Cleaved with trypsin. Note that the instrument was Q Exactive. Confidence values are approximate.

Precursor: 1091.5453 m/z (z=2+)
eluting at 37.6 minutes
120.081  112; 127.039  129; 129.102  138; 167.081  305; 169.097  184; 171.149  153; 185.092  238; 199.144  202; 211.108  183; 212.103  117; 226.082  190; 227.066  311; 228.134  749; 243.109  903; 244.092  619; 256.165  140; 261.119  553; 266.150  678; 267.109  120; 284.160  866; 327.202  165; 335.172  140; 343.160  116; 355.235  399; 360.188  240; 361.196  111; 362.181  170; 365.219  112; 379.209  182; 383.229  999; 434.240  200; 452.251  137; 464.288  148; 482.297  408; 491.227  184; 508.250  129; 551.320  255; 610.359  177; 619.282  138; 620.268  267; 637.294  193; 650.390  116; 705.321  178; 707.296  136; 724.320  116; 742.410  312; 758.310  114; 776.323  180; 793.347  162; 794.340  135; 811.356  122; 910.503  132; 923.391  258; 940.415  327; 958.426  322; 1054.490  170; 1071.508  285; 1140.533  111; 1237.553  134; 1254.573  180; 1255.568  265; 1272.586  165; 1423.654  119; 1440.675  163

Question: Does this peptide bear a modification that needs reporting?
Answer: No, there is none to report.

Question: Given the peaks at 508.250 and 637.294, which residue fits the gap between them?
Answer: The gap is 129.044, which matches glutamate (E), residue mass 129.043.

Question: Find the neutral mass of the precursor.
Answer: Take the m/z, subtract 1.00728, multiply what remains by 2, and you get 2181.076 Da.

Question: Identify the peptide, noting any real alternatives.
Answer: QLHEESSFISNPAPSVVVQN [0.99]

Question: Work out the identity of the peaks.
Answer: 261.119 [y2+] | 360.188 [y3+] | 742.410 [y7+] | 910.503 [y9+] | 379.209 [b3+] | 508.250 [b4+] | 637.294 [b5+] | 724.320 [b6+] | 811.356 [b7+] | 958.426 [b8+] | 1071.508 [b9+] | 1272.586 [b11+] | 1440.675 [b13+] | 243.109 [y2-H2O+] | 244.092 [y2-NH3+] | 343.160 [y3-NH3+] | 361.196 [b3-H2O+] | 362.181 [b3-NH3+] | 491.227 [b4-NH3+] | 619.282 [b5-H2O+] | 620.268 [b5-NH3+] | 707.296 [b6-NH3+] | 793.347 [b7-H2O+] | 940.415 [b8-H2O+] | 1054.490 [b9-NH3+] | 1140.533 [b10-H2O+] | 1254.573 [b11-H2O+] | 1255.568 [b11-NH3+] | 1423.654 [b13-NH3+] | 266.150 [internal PAP] | 284.160 [internal PSV] | 327.202 [internal VVQ] | 383.229 [internal PSVV] | 452.251 [internal PAPSV] | 482.297 [internal PSVVV] | 551.320 [internal PAPSVV] | 610.359 [internal PSVVVQ] | 120.081 [F immonium]

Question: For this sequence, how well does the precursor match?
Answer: The deviation from the calculated m/z of 1091.5424 is +2.7 ppm.

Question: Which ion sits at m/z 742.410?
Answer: The signal at m/z 742.410 is annotated y7+: the last 7 residues (PSVVVQN), charge 1+.

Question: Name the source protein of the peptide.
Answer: Translation initiation factor 5A-like N-terminal domain-containing protein (AA0117_g4988, A0A4Q4NIL3, Alternaria alternata), residues 562 to 581; it is shared, with other genes numbering 1.

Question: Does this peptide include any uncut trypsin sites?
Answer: No missed cleavages.